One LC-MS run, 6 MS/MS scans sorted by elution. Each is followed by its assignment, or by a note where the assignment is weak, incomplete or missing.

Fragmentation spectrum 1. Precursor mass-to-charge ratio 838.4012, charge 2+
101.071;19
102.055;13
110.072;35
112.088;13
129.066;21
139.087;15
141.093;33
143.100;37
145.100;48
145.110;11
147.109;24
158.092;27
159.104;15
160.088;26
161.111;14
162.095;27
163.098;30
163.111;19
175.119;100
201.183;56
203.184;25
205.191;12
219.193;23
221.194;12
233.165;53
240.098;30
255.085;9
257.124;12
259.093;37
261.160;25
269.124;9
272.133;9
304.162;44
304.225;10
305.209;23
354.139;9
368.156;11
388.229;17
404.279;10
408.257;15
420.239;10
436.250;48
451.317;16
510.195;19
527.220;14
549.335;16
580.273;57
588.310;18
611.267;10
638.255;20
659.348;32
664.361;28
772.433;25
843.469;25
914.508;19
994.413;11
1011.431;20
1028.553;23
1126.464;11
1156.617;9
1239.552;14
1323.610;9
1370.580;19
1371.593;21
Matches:
* (+304.21)-MLDQSTDFEER with an M+1 precursor | 99%
Mods: an iTRAQ 8-plex tag on the N-terminus
Explained intensity: 30%
Matched peaks:
101.07	Imm-Q
102.06	Imm-E
112.09	Imm-R-NH3
158.09	y(1)-NH3
175.12	y(1)
304.16	y(2)
408.26	a(1)
436.25	b(1)
549.34	b(2)
580.27	y(4)
611.27	y(10)-H2O^2+
664.36	b(3)
994.41	y(8)-NH3
1011.43	y(8)
1126.46	y(9)
1239.55	y(10)

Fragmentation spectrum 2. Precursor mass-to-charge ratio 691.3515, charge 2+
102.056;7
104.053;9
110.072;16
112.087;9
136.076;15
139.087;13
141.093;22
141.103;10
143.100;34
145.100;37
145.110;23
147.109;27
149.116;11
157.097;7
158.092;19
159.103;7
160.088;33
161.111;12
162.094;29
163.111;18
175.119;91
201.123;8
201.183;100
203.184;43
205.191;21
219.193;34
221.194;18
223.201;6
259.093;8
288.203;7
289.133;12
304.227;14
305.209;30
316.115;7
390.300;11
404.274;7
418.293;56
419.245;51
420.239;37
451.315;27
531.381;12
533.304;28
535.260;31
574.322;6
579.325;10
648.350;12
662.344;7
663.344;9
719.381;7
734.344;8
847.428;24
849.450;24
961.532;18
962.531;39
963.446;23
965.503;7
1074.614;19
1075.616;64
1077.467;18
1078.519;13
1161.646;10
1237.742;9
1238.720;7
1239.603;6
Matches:
* (+304.21)-DN(+0.98)LAEDIMR | 99%
Mods: an iTRAQ 8-plex tag on the N-terminus and deamidation on N2
Precursor error: +1.6 ppm
Explained intensity: 27%
Matched peaks:
102.06	Imm-E
104.05	Imm-M
112.09	Imm-R-NH3
158.09	y(1)-NH3
175.12	y(1)
289.13	y(2)-NH3
305.21	whole tag
419.25	y(3)
420.24	b(1)
535.26	b(2)
648.35	b(3)
719.38	b(4)
734.34	y(6)
847.43	y(7)
963.45	b(6)

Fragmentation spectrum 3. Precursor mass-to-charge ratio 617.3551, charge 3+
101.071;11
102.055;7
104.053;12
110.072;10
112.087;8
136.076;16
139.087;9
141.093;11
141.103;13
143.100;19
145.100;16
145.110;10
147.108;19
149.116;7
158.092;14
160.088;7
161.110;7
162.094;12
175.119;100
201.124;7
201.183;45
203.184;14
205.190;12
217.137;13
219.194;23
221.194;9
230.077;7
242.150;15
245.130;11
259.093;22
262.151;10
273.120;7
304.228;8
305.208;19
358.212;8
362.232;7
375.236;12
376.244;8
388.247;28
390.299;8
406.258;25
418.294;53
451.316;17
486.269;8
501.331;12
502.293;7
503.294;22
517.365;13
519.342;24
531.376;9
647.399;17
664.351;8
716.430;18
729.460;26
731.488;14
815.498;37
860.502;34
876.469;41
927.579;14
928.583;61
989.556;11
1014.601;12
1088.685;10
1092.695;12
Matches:
* (+304.21)-TIQNDIMLLQLSR with an M+1 precursor | 99%
Mods: an iTRAQ 8-plex tag on the N-terminus
Explained intensity: 36%
Matched peaks:
101.07	Imm-Q
104.05	Imm-M
112.09	Imm-R-NH3
158.09	y(1)-NH3
175.12	y(1)
262.15	y(2)
358.21	y(3)-NH3
375.24	y(3)
406.26	b(1)
486.27	y(4)-NH3
501.33	b(2)-H2O
503.29	y(4)
519.34	b(2)
647.40	b(3)
729.46	y(6)
860.50	y(7)
876.47	b(5)
989.56	b(6)

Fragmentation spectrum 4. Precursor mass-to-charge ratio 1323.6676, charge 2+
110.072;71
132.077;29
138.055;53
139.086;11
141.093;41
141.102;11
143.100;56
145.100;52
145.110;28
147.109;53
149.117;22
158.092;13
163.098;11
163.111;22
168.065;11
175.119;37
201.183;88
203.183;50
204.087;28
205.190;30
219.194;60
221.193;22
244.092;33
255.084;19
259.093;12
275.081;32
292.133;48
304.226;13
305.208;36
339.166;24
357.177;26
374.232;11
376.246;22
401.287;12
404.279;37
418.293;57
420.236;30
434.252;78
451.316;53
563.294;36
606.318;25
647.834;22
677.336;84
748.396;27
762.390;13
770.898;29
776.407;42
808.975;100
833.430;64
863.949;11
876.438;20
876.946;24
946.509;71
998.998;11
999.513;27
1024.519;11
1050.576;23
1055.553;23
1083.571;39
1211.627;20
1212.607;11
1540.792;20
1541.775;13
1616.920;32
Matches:
* (+304.21)-EENVGLHQTLDQTLNELNC(+57.02)I with an M+2 precursor | 80%
* (+304.21)-EENVGLHQTLDQTLN(+0.98)ELNC(+57.02)I with an M+1 precursor | 10%
Matched peaks (first sequence):
110.07	Imm-H
292.13	y(2)
357.18	internal LDQ
434.25	b(1)
563.29	b(2)
677.34	b(3)
762.39	b(11)-NH3^2+
770.90	b(11)^2+
776.41	b(4)
833.43	b(5)
876.44	b(13)-H2O^2+
876.95	b(13)-NH3^2+
946.51	b(6)
999.00	b(15)^2+
1083.57	b(7)
1211.63	b(8)
1540.79	b(11)

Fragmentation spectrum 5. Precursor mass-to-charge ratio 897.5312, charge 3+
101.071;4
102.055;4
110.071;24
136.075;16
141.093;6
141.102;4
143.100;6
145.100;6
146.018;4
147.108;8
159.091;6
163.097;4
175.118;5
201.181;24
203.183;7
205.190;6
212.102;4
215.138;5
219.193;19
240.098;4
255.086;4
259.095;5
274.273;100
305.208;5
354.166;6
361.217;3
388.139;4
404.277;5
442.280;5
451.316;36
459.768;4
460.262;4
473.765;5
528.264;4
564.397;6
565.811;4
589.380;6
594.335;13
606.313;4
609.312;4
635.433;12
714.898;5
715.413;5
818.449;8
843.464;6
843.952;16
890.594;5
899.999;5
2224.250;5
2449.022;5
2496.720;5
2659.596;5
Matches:
* (+304.21)-RLEDQLAGLQQELAALALK(+304.21) with an M+2 precursor | 90%
Mods: an iTRAQ 8-plex tag on the N-terminus and an iTRAQ 8-plex tag on K19
Explained intensity: 21%
Matched peaks:
101.07	Imm-Q
102.06	Imm-E
451.32	y(1)
473.77	b(5)^2+
564.40	y(2)
594.34	b(8)^2+
635.43	y(3)
714.90	b(10)^2+
843.46	b(12)^2+
890.59	y(6)
900.00	b(13)^2+

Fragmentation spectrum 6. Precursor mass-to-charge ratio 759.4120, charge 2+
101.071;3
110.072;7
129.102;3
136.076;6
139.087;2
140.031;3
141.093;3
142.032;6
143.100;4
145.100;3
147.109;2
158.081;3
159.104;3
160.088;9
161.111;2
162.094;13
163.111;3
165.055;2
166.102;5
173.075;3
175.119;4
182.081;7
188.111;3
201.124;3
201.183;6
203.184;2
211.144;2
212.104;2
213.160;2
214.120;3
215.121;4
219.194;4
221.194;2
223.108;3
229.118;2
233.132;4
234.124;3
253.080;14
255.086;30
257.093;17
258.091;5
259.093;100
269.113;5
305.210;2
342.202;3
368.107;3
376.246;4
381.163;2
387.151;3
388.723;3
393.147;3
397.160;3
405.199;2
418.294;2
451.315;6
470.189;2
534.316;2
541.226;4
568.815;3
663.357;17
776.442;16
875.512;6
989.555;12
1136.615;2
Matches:
* (+304.21)-AGTELVNFLSY | 99%
Mods: an iTRAQ 8-plex tag on the N-terminus
Precursor error: +0.9 ppm
Explained intensity: 19%
Specificity: one end was not made by the enzyme
Matched peaks:
136.08	Imm-Y
182.08	y(1)
269.11	y(2)
305.21	whole tag
376.25	b(1)
534.32	b(3)
663.36	b(4)
776.44	b(5)
875.51	b(6)
989.56	b(7)
1136.62	b(8)

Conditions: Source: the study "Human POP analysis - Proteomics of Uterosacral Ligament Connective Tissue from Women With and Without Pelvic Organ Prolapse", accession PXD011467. The sample was taken from Homo sapiens. Tissue ground in liquid nitrogen, extracted in SDS/DTT/Tris buffer at 95 °C with sonication, tryptic digestion, iTRAQ labelling, LC-MS/MS on a Q Exactive. Sample details: material: uterosacral ligament connective tissue. Peptides were produced with trypsin as the protease. For these measurements the instrument was Q Exactive.